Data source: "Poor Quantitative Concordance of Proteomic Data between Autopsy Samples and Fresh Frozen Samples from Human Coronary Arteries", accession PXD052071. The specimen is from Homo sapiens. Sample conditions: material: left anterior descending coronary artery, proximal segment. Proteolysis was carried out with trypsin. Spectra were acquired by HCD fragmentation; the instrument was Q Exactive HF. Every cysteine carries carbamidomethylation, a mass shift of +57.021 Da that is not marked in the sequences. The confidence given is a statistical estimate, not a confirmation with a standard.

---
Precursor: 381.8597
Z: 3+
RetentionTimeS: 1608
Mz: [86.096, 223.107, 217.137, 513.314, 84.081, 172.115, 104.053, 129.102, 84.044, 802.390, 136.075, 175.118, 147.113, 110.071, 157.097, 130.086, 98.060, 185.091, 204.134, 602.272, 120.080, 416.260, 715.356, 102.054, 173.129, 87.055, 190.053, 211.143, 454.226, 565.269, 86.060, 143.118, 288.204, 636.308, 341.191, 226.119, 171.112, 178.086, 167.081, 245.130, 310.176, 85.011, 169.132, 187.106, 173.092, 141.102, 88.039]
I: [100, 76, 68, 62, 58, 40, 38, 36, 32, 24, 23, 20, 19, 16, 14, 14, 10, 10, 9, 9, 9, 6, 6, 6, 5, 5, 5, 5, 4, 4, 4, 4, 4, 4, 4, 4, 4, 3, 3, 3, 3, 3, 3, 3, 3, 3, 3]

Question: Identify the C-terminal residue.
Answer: That is lysine (K).

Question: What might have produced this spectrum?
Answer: MIPSLCTHGK
Certainty: 0.99
Close rivals: none

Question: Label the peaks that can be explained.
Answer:
147.113,y1+ +K
204.134,y2+ +G
341.191,y3+ +H
602.272,y5+ +CT
715.356,y6+ +L
802.390,y7+ +S
245.130,b2+ +MI
129.102,y1-H2O+
130.086,y1-NH3+
187.106,y2-NH3+
217.137,a2+
84.081,imm K-NH3
86.096,imm L/I
104.053,imm M
110.071,imm H

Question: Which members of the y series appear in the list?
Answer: y1, y2, y3, y5, y6 and y7.

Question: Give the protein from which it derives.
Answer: Fibrillin-1 (FBN1, P35555), residues 1034 to 1043.

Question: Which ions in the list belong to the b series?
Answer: b2.